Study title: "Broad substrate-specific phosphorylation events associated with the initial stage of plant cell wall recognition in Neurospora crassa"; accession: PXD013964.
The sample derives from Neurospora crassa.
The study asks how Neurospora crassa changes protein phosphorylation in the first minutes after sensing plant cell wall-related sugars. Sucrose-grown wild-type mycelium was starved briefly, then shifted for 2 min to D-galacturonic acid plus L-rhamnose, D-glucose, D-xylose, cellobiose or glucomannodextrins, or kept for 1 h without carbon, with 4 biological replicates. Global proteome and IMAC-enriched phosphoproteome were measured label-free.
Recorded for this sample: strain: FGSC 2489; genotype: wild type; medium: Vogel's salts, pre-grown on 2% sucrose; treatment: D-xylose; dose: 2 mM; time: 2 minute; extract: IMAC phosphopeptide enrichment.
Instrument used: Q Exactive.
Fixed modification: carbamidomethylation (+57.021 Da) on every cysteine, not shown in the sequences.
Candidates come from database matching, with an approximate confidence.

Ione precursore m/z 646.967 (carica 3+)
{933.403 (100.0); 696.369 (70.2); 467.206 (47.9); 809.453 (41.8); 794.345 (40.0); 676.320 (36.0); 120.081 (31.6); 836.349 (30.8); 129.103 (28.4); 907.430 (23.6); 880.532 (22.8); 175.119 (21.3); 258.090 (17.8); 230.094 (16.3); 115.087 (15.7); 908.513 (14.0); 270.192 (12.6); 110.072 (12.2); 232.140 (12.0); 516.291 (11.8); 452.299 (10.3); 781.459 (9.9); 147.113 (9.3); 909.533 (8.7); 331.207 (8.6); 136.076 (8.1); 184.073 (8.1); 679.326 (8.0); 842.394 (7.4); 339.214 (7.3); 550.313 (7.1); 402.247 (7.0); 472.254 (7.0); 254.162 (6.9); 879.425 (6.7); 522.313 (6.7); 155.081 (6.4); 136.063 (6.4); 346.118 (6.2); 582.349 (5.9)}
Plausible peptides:
1. RLS[Phospho]LEDLVPCCNAVGR (prob. 0.99)
Modifications: phosphorylation on S3; Calculated mass: 1937.8853 Da; Bonds covered: 11 of 15; Precursor neutral mass: 1937.879 Da; Stretches of unproven order: R1-L2, S3-D6
Ions assigned:
| m/z | ion |
|---|---|
| 175.119 | y1 |
| 230.094 | int PC-CO |
| 232.140 | y2 |
| 258.090 | int PC |
| 270.192 | b2 |
| 331.207 | y3 |
| 339.214 | b3-H3PO4 |
| 346.118 | int CNA |
| 402.247 | y4 |
| 452.299 | b4-H3PO4 |
| 467.206 | y8++ |
| 516.291 | y5 |
| 676.320 | y6 |
| 696.369 | b6-H3PO4 |
| 794.345 | b6 |
| 809.453 | b7-H3PO4 |
| 836.349 | y7 |
| 879.425 | a7 |
| 907.430 | b7 |
| 908.513 | b8-H3PO4 |
| 933.403 | y8 |